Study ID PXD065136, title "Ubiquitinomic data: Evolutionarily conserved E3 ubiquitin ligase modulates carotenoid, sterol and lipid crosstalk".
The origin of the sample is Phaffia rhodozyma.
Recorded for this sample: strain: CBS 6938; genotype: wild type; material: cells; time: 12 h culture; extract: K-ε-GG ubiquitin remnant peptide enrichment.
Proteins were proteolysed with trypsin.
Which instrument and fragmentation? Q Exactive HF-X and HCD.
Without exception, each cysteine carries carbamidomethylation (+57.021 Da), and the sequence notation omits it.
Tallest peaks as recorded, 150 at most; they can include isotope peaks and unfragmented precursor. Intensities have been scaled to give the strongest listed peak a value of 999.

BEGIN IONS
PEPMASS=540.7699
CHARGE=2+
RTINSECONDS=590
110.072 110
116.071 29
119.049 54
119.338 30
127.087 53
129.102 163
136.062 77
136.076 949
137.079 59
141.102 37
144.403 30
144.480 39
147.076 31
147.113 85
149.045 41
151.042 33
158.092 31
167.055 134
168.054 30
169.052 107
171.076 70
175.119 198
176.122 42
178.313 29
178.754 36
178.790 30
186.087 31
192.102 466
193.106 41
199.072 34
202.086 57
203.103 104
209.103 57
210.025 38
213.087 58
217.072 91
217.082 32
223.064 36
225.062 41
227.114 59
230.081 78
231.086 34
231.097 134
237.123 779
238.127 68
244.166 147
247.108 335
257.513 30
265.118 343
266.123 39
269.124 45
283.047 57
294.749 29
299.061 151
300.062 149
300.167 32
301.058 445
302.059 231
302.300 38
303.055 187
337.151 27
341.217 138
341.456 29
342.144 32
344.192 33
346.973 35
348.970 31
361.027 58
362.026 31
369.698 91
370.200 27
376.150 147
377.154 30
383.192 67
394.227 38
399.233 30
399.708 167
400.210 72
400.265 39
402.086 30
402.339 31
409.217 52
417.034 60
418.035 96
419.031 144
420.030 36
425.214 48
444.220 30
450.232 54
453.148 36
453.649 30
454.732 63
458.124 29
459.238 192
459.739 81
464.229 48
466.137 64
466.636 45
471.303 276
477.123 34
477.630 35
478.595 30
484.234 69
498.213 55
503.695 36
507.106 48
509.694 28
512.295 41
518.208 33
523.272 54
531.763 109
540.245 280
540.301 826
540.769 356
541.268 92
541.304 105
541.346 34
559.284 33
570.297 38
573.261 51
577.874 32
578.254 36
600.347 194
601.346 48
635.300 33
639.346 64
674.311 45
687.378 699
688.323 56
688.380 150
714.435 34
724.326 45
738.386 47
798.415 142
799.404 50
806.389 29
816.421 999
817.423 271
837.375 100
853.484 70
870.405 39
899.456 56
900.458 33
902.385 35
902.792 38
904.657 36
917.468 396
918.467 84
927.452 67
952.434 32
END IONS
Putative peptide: YTESEARPK
Confidence: 99%
Modified residues: none
Calculated mass: 1079.5247 Da
Precursor error: +0.5 ppm
Explained intensity: 51%
Cleavages seen: 8 of 8
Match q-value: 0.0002
Source protein: Heat shock protein (A0A0F7SR66)
Taxon: Phaffia rhodozyma
Measured neutral mass: 1079.525 Da
Stretches of unproven order: none
Ion assignments: y1-H2O at 129.102; imm Y at 136.076; imm Y 13C at 137.079; y1 at 147.113; internal-ES-H2O at 199.072; internal-TE-CO at 203.103; internal-TE-H2O at 213.087; internal-ES at 217.082; internal-TE at 231.097; a2 at 237.123; a2 13C at 238.127; y2 at 244.166; b2-H2O at 247.108; b2 at 265.118; b2 13C at 266.123; y6(2+) at 344.192; b3-H2O at 376.150; b3-H2O 13C at 377.154; y7-H2O(2+) at 399.708; y7-H2O(2+) 13C at 400.210; y3 at 400.265; internal-SEAR at 444.220; y8-H2O(2+) at 450.232; y8(2+) at 459.238; y8(2+) 13C at 459.739; y4 at 471.303; p-H2O(2+) at 531.763; p(2+) at 540.769; p(2+) 13C at 541.268; y5 at 600.347; y5 13C at 601.346; y6 at 687.378; y6 13C at 688.380; y7-H2O at 798.415; y7 at 816.421; y7 13C at 817.423; b7 at 837.375; y8-H2O at 899.456; y8-H2O 13C at 900.458; y8 at 917.468; y8 13C at 918.467